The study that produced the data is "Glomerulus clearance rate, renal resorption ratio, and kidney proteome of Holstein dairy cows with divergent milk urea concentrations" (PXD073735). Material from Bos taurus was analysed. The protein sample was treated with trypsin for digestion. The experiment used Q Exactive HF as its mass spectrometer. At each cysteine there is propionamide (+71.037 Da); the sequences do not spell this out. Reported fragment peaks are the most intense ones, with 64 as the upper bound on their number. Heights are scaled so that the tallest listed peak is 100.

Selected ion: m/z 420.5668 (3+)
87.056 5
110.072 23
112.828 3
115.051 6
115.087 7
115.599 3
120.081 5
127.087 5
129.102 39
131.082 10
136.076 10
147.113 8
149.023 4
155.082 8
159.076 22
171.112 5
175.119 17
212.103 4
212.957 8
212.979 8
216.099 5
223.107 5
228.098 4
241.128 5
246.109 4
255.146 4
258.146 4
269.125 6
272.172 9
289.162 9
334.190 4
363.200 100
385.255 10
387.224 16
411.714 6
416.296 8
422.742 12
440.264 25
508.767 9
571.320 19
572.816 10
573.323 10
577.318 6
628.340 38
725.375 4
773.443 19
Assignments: y(1) +R at 175.119; y(4) +PPA at 440.264; y(5) +H at 577.318; y(5)++ at 289.162; y(7) +PV at 773.443; y(7)++ at 387.224; y(8)++ +A at 422.742; b(2) +TG at 159.076; b(3) +S at 246.109; b(3)-H2O at 228.098; a(2) at 131.082; internal GSA at 216.099; internal SAV at 258.146; internal PVH at 334.190; Imm-H at 110.072
Possible peptides:
1. TGSAVAPVHPPAR, 0.98
Modifications: none
Formula: C55H90N18O16
Precursor mass error: +0.3 ppm
Matched intensity: 33%
Bond coverage: 7 of 12
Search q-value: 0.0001
Protein: Proline, glutamate and leucine rich protein 1 (PELP1, E1BDV5)
Residues: 150-162
Species: Bos taurus
Stretches of unproven order: T1-G2, A4-V5, P7-V8, P10-A12